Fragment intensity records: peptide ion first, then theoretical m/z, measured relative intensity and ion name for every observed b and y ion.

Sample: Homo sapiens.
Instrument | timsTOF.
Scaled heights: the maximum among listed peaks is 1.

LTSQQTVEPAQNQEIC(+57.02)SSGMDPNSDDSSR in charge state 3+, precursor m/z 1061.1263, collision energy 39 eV
```text
430.230   0.41 "b4"
558.288   0.30 "b5"
579.237   1.00 "y5"
758.404   0.33 "b7"
877.365   0.32 "y8"
887.447   0.27 "b8"
992.392   0.43 "y9"
1147.966   0.37 "y21++"
1212.487   0.36 "y22++"
1354.518   0.13 "y13"
```

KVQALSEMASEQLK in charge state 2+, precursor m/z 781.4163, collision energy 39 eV
```text
356.229   0.53 "b3"
427.266   0.52 "b4"
540.350   0.69 "b5"
604.330   0.57 "y5"
627.382   0.73 "b6"
675.367   0.35 "y6"
806.408   0.22 "y7"
887.466   0.25 "b8"
935.450   1.00 "y8"
958.503   0.50 "b9"
1022.482   0.65 "y9"
1135.566   0.55 "y10"
1206.604   0.25 "y11"
1302.636   0.55 "b12"
```

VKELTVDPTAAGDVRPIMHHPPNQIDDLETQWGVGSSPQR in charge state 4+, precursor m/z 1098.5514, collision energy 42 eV
```text
571.345   1.00 "b5"
631.316   0.61 "y6"
785.440   0.21 "b7"
787.406   0.66 "y8"
973.485   0.46 "y9"
1101.544   0.92 "y10"
1202.591   0.45 "y11"
```

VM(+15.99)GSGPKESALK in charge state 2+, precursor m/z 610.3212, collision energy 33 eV
```text
247.111   0.60 "b2"
260.197   0.69 "y2"
547.309   0.47 "y5"
673.334   1.00 "b7"
916.510   0.42 "y9"
960.445   0.74 "b10"
973.531   0.45 "y10"
1073.530   0.17 "b11"
```

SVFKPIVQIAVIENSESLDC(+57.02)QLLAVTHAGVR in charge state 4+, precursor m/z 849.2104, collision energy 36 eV
```text
370.214   0.30 "y7++"
450.271   0.93 "b8++"
506.813   1.00 "b9++"
539.305   0.76 "y5"
542.332   0.74 "b10++"
591.866   0.42 "b11++"
640.353   0.31 "y6"
648.408   0.49 "b12++"
672.408   0.33 "b6"
720.375   0.34 "y13++"
739.421   0.32 "y7"
771.476   0.34 "b7"
776.917   0.43 "y14++"
810.458   0.59 "y8"
813.467   0.37 "b15++"
820.433   0.97 "y15++"
884.954   0.37 "y16++"
899.535   0.89 "b8"
923.542   0.29 "y9"
928.470   0.41 "y17++"
985.492   0.87 "y18++"
1012.619   0.05 "b9"
1050.013   0.43 "y19++"
1083.656   0.28 "b10"
1106.555   0.34 "y20++"
1156.089   0.47 "y21++"
1164.685   0.37 "y11"
1182.724   0.27 "b11"
1191.608   0.54 "y22++"
```